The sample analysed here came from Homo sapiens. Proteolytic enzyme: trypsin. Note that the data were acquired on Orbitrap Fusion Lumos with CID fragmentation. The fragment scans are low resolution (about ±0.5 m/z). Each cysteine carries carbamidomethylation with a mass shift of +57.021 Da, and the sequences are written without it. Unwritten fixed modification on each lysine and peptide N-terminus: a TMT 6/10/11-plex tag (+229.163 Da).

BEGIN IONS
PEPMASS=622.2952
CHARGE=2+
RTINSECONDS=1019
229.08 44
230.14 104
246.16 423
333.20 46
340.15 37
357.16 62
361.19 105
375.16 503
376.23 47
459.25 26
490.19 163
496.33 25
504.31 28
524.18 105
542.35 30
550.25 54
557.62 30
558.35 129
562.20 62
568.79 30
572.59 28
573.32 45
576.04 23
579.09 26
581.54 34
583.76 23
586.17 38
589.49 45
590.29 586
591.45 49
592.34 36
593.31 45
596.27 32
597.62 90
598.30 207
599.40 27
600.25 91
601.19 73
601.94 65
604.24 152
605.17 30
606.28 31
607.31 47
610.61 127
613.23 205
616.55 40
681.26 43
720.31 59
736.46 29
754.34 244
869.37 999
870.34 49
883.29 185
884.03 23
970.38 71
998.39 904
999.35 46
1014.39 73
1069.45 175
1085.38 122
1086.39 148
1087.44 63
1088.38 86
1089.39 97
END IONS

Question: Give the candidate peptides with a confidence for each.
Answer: MYTEDEAR
Match confidence: high, 99%
Other possibilities: -

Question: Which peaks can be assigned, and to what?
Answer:
y2+: 246.16
y3+: 375.16
y4+: 490.19
y6+: 720.31
y7+: 883.29
b1+: 361.19
b2+: 524.18
b4+: 754.34
b5+: 869.37
b6+: 998.39
b7+: 1069.45
y2-NH3+: 229.08
y3-H2O+: 357.16
b3-H2O+: 607.31
a1+: 333.20
a2+: 496.33
a6+: 970.38
parent-H2O++: 613.23
y3+ isotope: 376.23
b5+ isotope: 870.34
b6+ isotope: 999.35